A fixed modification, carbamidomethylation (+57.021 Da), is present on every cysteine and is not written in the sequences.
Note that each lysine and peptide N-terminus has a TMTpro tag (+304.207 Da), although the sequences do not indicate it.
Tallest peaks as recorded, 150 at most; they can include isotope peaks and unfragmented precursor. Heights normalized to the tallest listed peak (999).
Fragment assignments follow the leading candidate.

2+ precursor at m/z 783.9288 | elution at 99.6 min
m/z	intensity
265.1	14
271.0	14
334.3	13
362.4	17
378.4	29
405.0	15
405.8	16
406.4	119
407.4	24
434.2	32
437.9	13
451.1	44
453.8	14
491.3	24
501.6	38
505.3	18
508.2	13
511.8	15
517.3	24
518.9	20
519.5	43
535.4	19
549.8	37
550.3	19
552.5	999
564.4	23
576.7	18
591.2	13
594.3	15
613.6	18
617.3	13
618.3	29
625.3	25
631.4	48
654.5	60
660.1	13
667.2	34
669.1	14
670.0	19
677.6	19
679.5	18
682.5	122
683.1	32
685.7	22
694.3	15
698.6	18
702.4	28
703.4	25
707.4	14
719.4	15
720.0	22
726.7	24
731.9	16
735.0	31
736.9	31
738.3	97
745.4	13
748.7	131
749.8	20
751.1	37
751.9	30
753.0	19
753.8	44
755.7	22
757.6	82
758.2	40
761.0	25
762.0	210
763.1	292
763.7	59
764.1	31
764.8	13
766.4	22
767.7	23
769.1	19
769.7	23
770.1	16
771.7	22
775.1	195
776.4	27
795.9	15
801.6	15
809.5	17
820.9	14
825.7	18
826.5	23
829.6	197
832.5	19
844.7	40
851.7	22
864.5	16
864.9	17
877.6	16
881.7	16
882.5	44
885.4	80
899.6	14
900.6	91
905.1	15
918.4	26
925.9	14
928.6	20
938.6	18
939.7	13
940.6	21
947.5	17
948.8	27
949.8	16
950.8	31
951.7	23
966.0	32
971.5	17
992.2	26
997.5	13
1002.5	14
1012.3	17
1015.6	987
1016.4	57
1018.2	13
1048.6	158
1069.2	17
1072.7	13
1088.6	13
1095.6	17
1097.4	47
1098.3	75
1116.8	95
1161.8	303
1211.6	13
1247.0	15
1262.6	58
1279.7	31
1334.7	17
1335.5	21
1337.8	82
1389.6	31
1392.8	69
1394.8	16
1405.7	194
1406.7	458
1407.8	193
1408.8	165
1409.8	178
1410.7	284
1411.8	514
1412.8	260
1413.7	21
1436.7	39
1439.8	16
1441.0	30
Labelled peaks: y4+ 552.5, y6+ 738.3, y7+ 885.4, y8+ 1048.6, y9+ 1161.8, b1+ 406.4, b2+ 519.5, b3+ 682.5, b4+ 829.6, b5+ 900.6, b6+ 1015.6, b7+ 1116.8, b8+ 1279.7, b9+ 1392.8, b2-H2O+ 501.6, a1+ 378.4, a2+ 491.3, a3+ 654.5, precursor-H2O++ 775.1, b1+ M+1 407.4, b6+ M+1 1016.4
Candidate sequences:
1. TLYFADTYLR - 0.99
PTMs: only the fixed ones
Calculated monoisotopic mass: 1565.8414 Da
Matched intensity: 40%
Bonds covered: 9 of 9
Protein match: LLGL scribble cell polarity complex component 2 (Llgl2, Q3TJ91)
Protein positions: 717-726

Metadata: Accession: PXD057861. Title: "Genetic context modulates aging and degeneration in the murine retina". The sample was taken from Mus musculus. Sample conditions: material: retina; mixed conditions: nine mouse strains at 4, 12 and 18 months, both sexes, plus pooled carrier channel. The proteins were cleaved with trypsin. For these measurements the instrument was Orbitrap Eclipse and fragmentation was done by CID. The fragment scans are low resolution (about ±0.5 m/z).